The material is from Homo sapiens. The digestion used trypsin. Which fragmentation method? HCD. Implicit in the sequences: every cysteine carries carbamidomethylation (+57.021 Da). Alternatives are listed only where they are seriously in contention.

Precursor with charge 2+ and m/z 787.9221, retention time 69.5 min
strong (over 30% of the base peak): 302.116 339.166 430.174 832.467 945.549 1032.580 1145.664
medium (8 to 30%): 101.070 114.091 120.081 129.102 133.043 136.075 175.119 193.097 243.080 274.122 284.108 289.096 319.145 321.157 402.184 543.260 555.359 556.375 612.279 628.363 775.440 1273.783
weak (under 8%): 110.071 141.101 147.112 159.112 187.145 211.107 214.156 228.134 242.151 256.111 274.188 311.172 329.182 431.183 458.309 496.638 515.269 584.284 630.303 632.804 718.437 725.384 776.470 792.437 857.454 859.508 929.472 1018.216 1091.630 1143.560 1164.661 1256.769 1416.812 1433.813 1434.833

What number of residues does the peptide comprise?
Residues: 14.

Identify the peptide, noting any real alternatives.
[+42.0106]-VCQLSLGGYPLAVR, probability 99%

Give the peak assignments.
{"y1+": 175.119, "y2+": 274.188, "y4+": 458.309, "y5+": 555.359, "y7+": 775.440, "y8+": 832.467, "y9+": 945.549, "y10+": 1032.580, "y11+": 1145.664, "b2+": 302.116, "b3+": 430.174, "b4+": 543.260, "y12-H2O++": 628.363, "b2-H2O+": 284.108, "b5-H2O+": 612.279, "a1+": 114.091, "a2+": 274.122, "a3+": 402.184, "QL-CO internal": 214.156, "LGG internal": 228.134, "QL internal": 242.151, "CQ internal": 289.096, "QLS-H2O internal": 311.172, "QLS internal": 329.182, "imm. Q": 101.070, "imm. C(cam)": 133.043, "imm. Y": 136.075}

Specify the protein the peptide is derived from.
Uridylate-specific endoribonuclease (ENDOU, P21128), residues 372 to 385.

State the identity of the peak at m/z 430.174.
The ion b3+ gives the peak at m/z 430.174; it corresponds to the first 3 residues (VCQ), charge 1+.

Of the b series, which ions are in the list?
b2, b3 and b4.

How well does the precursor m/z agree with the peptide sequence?
Calculation gives m/z 787.9216, hence an error of +0.6 ppm.